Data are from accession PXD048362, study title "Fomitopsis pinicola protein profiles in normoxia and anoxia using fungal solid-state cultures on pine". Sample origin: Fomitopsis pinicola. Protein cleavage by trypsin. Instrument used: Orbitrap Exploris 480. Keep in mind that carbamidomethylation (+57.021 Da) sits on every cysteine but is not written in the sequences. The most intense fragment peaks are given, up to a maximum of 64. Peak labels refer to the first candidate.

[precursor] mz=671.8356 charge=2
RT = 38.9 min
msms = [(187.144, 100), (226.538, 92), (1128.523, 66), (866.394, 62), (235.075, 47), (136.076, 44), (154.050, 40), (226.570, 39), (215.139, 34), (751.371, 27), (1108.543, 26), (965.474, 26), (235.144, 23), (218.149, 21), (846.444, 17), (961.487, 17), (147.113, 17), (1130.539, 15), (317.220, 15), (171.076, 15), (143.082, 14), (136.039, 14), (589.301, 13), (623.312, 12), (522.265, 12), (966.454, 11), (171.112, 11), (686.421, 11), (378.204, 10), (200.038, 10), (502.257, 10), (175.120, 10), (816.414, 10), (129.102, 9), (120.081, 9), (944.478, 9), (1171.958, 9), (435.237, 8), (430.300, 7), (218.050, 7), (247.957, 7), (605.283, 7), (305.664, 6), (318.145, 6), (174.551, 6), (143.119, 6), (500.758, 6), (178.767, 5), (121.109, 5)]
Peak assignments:
ion	m/z
y1	175.120
y3	435.237
y4	522.265
y5	623.312
y6	751.371
y7	866.394
y8	965.474
y9	1128.523
b2	215.139
b3	378.204
a2	187.144
imm(Y)	136.076
Assignment: TIYVDQTSPYR [confident]
Modified residues: none
Formula: C60H91N15O20
Theoretical neutral mass: 1341.6565 Da
Matched intensity: 41%
Backbone bonds with an ion: 8 of 10
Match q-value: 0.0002
Protein match: Mannosyltransferase (FOMPIDRAFT_143114, S8EAA4)
Protein positions: 357-367
Neutral mass: 1341.657 Da
Looks chimeric with: SM[Oxidation]FDCGAQIVAK [z=2] - y1 147.113, y2 218.149, b2 235.075, y3 317.220, y4 430.300, y7 686.421, y8 846.444, y10 1108.543